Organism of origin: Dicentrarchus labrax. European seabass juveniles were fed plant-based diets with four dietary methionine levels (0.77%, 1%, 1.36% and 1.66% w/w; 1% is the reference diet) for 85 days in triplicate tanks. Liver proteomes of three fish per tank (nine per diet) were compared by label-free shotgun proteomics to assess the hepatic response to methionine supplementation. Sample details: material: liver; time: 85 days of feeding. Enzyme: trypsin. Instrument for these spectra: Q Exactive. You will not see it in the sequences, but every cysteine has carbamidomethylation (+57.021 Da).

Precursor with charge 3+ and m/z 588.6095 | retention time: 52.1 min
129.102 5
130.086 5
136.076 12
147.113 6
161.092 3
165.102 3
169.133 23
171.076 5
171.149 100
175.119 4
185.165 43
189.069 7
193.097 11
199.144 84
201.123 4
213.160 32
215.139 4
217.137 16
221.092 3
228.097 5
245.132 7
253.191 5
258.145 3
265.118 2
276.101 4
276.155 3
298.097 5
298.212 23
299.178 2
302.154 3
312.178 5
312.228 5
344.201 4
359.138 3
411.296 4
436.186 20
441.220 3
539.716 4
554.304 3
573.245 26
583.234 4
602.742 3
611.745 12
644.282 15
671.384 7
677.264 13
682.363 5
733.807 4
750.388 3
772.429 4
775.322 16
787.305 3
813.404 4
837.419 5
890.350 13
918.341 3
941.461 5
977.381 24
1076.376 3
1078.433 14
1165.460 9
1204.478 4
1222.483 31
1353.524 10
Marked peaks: 129.102 [y1-H2O]; 130.086 [y1-NH3]; 147.113 [y1]; 171.149 [a2]; 185.165 [internal-VL-CO]; 189.069 [internal-MG]; 199.144 [b2]; 213.160 [internal-VL]; 217.137 [internal-LM-CO]; 245.132 [internal-LM]; 258.145 [y2-H2O]; 276.101 [internal-MGS]; 276.155 [y2]; 298.097 [internal-HC]; 298.212 [b3]; 302.154 [internal-LMG]; 312.228 [internal-VVL]; 344.201 [internal-VLM]; 411.296 [b4]; 436.186 [y3]; 539.716 [y9++]; 573.245 [y4]; 583.234 [y10++]; 602.742 [y11-H2O++]; 611.745 [y11++]; 644.282 [y5]; 677.264 [y12++]; 733.807 [y13++]; 775.322 [y6]; 890.350 [y7]; 977.381 [y8]; 1078.433 [y9]; 1165.460 [y10]; 1204.478 [y11-H2O]; 1222.483 [y11]; 1353.524 [y12]
Putative peptide: VVVLMGSTSDMAHCEK - 0.99
PTMs: only the fixed ones; Molecular formula: C72H122N20O25S3; Theoretical neutral mass: 1762.8052 Da; Error: +0.8 ppm; Intensity explained: 81%; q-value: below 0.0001; Order taken from the database: none